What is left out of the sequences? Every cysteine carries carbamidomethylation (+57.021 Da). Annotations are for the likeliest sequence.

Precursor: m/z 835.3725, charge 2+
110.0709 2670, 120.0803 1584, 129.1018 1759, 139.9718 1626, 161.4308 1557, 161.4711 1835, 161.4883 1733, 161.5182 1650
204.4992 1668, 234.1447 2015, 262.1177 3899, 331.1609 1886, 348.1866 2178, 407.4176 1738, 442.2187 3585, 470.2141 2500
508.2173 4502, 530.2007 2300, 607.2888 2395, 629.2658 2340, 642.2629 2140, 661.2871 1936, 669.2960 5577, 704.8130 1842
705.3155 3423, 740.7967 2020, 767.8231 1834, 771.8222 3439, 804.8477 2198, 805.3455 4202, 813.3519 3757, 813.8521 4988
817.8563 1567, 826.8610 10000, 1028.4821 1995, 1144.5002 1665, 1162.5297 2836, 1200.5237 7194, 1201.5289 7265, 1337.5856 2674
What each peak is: -
First choice: no confident match
Measured neutral mass: 1668.730 Da

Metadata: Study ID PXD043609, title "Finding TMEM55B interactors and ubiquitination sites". Source organism: Homo sapiens. Sample details: strain: U2OS; material: cells; genotype: overexpression of TMEM55B-GFP; extract: GFP immunoprecipitation, gel bands. The digest was prepared with trypsin. Fragmentation by HCD; spectra measured on Orbitrap Fusion Lumos.